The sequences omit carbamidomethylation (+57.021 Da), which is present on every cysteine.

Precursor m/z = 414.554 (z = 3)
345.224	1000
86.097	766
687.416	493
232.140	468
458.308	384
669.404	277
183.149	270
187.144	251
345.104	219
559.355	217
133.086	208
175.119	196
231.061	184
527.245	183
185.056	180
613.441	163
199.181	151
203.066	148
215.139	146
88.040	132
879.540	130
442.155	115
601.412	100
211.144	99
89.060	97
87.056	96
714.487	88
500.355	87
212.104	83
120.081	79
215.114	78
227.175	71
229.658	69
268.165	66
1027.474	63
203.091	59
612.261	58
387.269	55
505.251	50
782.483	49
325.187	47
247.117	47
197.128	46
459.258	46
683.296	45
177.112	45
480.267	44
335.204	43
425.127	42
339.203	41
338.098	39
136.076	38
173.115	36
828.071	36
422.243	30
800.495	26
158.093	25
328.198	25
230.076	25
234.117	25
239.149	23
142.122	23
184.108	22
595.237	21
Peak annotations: y(1) (175.119) | y(2) (232.140) | y(3) (345.224) | y(3)++ (173.115) | y(4) (458.308) | y(4)++ (229.658) | y(5) (559.355) | y(7) (687.416) | y(8) (800.495) | b(2) (231.061) | b(3) (345.104) | b(4) (442.155) | b(6) (612.261) | b(7) (683.296) | y(1)-NH3 (158.093) | y(2)-NH3 (215.114) | y(3)-NH3 (328.198) | y(7)-H2O (669.404) | y(7)-H2O++ (335.204) | y(8)-H2O (782.483) | y(9)-H2O (879.540) | b(4)-NH3 (425.127) | b(6)-NH3 (595.237) | a(1) (88.040) | a(2) (203.066) | internal PI-CO (183.149) | internal NP-CO (184.108) | internal TL-CO (187.144) | internal TL-H2O (197.128) | internal LI-CO (199.181) | internal PI (211.144) | internal NP (212.104) | internal TL (215.139) | internal LI (227.175) | internal DN (230.076) | internal PIG (268.165) | internal NPI (325.187) | internal PIGA (339.203) | imm. L/I (86.097) | imm. N (87.056)
Best hit: DDNPIGATLIGR - 0.99
Mods: none
Formula: C52H88N16O19
Monoisotopic mass: 1240.6412 Da
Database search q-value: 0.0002
Precursor neutral mass: 1240.640 Da
Order taken from the database: none

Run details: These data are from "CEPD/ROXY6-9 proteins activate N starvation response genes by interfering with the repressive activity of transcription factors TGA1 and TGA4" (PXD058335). The sample was sourced from Arabidopsis thaliana. Recorded for this sample: strain: Col-0; material: root; treatment: biotin 150 µM, 1 h; extract: streptavidin pull-down of biotinylated proteins. Protease for the digest: trypsin. MS instrument: Q Exactive HF. The peak lists were processed by MaxQuant, which moves fragments of known charge to their 1+ m/z.